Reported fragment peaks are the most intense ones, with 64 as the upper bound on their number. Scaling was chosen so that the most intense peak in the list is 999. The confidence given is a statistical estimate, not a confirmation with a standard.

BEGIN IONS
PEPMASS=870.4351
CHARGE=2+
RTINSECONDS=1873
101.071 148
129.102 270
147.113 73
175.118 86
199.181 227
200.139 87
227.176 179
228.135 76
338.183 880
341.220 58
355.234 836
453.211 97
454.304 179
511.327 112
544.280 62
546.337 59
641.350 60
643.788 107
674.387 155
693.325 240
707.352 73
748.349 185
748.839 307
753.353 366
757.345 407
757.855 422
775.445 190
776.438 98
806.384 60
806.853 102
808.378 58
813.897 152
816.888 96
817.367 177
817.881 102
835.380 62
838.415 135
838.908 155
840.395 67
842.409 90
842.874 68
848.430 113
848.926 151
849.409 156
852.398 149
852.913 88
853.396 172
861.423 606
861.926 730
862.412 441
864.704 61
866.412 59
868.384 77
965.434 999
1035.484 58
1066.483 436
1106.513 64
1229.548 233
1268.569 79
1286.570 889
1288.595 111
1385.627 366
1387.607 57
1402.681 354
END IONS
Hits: {"LLQVGYTPDGKDDYR": "99%"}
Chemical formula: C77H118N20O26
Calculated monoisotopic mass: 1738.8526 Da
Mass error: +1.7 ppm
Explained intensity: 71%
Backbone bonds with an ion: 12 of 14
Observed mass: 1738.856 Da
Order not fixed by the main ion series: G10-D12
Peaks accounted for:
965.434: y8
1286.570: y11
338.183: y2
355.234: b3
861.926: parent-NH3^2+
861.423: parent-H2O^2+
1066.483: y9
757.345: y13^2+
753.353: y6
1385.627: y12
1402.681: b13
748.839: y13-NH3^2+
693.325: y12^2+
1229.548: y10
199.181: a2
775.445: b7
748.349: y13-H2O^2+
227.176: b2
454.304: b4
674.387: b6
813.897: y14^2+
101.071: immonium Q
511.327: b5
643.788: y11^2+
453.211: y3
200.139: internal QV-CO
175.118: y1
1268.569: y11-H2O
868.384: y7
228.135: internal QV
341.220: internal LQV

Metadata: Conditions of this sample: run type: standard. The fragmentation method was HCD. Sample: chemically synthesised peptides.